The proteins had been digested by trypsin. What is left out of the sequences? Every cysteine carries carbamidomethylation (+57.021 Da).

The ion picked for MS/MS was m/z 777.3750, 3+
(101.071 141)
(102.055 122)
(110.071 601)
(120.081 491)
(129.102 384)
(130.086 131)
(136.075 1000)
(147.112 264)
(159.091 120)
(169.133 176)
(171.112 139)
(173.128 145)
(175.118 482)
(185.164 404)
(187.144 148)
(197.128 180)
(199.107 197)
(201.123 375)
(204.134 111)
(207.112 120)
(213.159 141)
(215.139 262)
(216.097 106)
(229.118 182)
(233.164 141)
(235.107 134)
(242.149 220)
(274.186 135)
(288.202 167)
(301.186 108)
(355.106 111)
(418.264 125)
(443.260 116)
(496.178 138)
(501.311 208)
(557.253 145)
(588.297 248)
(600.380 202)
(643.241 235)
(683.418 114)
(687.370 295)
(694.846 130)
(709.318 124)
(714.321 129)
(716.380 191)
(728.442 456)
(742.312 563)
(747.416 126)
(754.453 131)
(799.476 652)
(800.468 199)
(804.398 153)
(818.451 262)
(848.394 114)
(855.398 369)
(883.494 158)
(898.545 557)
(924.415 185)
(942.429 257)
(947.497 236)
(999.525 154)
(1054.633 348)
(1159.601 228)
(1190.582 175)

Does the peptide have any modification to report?
Yep: oxidation on M15.

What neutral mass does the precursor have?
Neutral mass: 2329.103 Da; formula: (m/z − 1.00728) × 3.

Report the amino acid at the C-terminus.
Arginine, written R.

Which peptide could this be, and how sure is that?
HENDFVLSPTNEEAM(ox)VNLVR (99%)

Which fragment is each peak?
  110.071 imm(H)
  742.312 b6
  120.081 imm(F)
  175.118 y1
  855.398 b7
  818.451 y7
  942.429 b8
  947.497 y8
  643.241 b5
  501.311 y4
  600.380 y5
  924.415 b8-H2O
  1190.582 y10
  883.494 y8-CH4SO
  496.178 b4
  274.186 y2
  754.453 y7-CH4SO
  694.846 y12 2+
  714.321 a6
  747.416 y6
  102.055 imm(E)
  683.418 y6-CH4SO

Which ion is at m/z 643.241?
m/z 643.241 is due to b5, that is, the first 5 residues (HENDF), charge 1+.

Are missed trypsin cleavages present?
No missed sites.

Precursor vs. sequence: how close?
Referenced to the computed m/z of 777.3742, the error is +1.0 ppm.